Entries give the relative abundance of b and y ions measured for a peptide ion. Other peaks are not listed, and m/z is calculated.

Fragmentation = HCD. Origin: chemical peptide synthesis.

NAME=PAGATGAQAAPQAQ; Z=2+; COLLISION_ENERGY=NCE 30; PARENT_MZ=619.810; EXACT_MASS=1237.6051
'1092.54','10' <b13>
'1021.51','10' <b12>
'893.45','5' <b11>
'796.39','62' <b10>
'725.36','26' <b9>
'654.32','16' <b8>
'526.26','11' <b7>
'514.26','10' <y5>
'455.22','4' <b6>
'443.22','100' <y4>
'398.20','9' <b5>
'346.17','5' <y3>
'297.16','37' <b4>
'226.12','59' <b3>
'218.11','39' <y2>
'169.10','2' <b2>
'147.08','53' <y1>

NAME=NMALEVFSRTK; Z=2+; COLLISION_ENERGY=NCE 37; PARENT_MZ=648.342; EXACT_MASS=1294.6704
'1050.59','41' <y9>
'979.56','40' <y8>
'866.47','52' <y7>
'737.43','41' <y6>
'638.36','37' <y5>
'591.32','3' <y10(2+)>
'559.25','3' <b5>
'525.80','3' <y9(2+)>
'491.29','14' <y4>
'490.28','6' <y8(2+)>
'433.74','2' <y7(2+)>
'430.21','5' <b4>
'404.26','4' <y3>
'369.22','1' <y6(2+)>
'317.13','79' <b3>
'248.16','4' <y2>
'246.09','100' <b2>
'147.11','2' <y1>

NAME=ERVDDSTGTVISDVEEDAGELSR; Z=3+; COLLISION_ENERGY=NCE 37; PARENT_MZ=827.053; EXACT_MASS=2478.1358
'1419.66','28' <y13>
'1375.63','24' <b13>
'1306.58','46' <y12>
'1260.61','4' <b12>
'1219.54','21' <y11>
'1173.57','14' <b11>
'1104.52','33' <y10>
'1060.49','71' <b10>
'1005.45','79' <y9>
'990.46','3' <y19(2+)>
'988.44','13' <b19(2+)>
'961.42','57' <b9>
'876.41','57' <y8>
'860.37','25' <b8>
'803.35','13' <b7>
'747.36','47' <y7>
'702.31','16' <b6>
'632.34','100' <y6>
'630.81','2' <b12(2+)>
'615.27','36' <b5>
'561.30','45' <y5>
'530.75','3' <b10(2+)>
'504.28','9' <y4>
'500.25','16' <b4>
'481.21','12' <b9(2+)>
'385.22','2' <b3>
'375.24','28' <y3>
'286.15','6' <b2>
'262.15','22' <y2>
'175.12','37' <y1>

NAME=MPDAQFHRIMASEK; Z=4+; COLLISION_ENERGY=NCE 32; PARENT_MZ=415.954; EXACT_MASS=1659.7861
'1118.58','14' <y9>
'971.51','19' <y8>
'834.45','10' <y7>
'716.85','100' <y12(2+)>
'678.35','18' <y6>
'659.34','62' <y11(2+)>
'623.82','23' <y10(2+)>
'565.27','16' <y5>
'559.79','41' <y9(2+)>
'548.77','18' <b9(2+)>
'510.59','23' <y13(3+)>
'486.26','38' <y8(2+)>
'478.24','9' <y12(3+)>
'439.90','5' <y11(3+)>
'434.22','31' <y4>
'417.73','10' <y7(2+)>
'366.18','5' <b9(3+)>
'363.19','30' <y3>
'344.13','5' <b3>
'283.14','9' <y5(2+)>
'276.16','15' <y2>
'147.11','86' <y1>

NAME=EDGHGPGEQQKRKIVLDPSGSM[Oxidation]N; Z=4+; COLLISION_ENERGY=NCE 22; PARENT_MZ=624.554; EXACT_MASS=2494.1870
'944.49','6' <b17(2+)>
'789.39','13' <y22(3+)>
'788.39','100' <b22(3+)>
'739.37','70' <b21(3+)>
'710.36','34' <b20(3+)>
'691.36','17' <b19(3+)>
'629.99','32' <b17(3+)>
'591.65','4' <b16(3+)>
'439.16','2' <b4>
'424.15','2' <y4>
'367.13','2' <y3>
'280.10','11' <y2>
'133.06','62' <y1>

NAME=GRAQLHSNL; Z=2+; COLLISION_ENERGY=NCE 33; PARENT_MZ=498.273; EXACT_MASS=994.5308
'750.40','15' <b7>
'663.37','77' <b6>
'526.31','85' <b5>
'470.24','12' <y4>
'432.73','67' <b8(2+)>
'413.23','21' <b4>
'375.70','71' <b7(2+)>
'333.18','6' <y3>
'332.19','100' <b6(2+)>
'246.14','6' <y2>
'214.13','6' <b2>
'132.10','8' <y1>

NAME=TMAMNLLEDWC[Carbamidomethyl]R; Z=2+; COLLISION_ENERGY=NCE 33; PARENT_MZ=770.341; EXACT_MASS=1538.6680
'1307.59','51' <y10>
'1236.55','36' <y9>
'1105.51','57' <y8>
'991.47','39' <y7>
'878.38','100' <y6>
'765.30','64' <y5>
'662.30','7' <b6>
'636.26','36' <y4>
'549.22','3' <b5>
'521.23','52' <y3>
'435.17','4' <b4>
'335.15','12' <y2>
'304.13','71' <b3>
'233.10','71' <b2>
'175.12','14' <y1>